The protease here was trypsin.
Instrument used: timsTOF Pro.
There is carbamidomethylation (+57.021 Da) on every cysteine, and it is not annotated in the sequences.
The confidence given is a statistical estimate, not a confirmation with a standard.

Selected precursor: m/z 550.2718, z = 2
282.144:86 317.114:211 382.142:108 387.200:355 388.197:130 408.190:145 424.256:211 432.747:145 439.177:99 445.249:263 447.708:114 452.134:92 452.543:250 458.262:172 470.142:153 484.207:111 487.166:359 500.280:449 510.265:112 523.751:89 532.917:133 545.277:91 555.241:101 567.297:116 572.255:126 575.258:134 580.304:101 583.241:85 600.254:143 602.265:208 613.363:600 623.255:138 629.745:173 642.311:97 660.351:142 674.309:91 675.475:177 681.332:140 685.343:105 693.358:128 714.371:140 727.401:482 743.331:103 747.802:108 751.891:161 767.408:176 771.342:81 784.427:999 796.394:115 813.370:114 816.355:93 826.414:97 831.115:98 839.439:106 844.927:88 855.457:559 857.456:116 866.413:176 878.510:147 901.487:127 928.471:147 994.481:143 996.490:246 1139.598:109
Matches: {"DEAGNIIPDR": 0.99}
Chemical formula: C45H74N14O18
Precursor mass error: -1.4 ppm
Share of listed intensity explained: 38%
Backbone bonds with an ion: 6 of 9
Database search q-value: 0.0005
Precursor neutral mass: 1098.529 Da
Residues whose order the peaks leave open: D1-E2, P8-R10
Annotation:
387.20  y3
470.14  b5-NH3
487.17  b5
500.28  y4
583.24  b6-NH3
600.25  b6
613.36  y5
727.40  y6
767.41  y7-NH3
784.43  y7
855.46  y8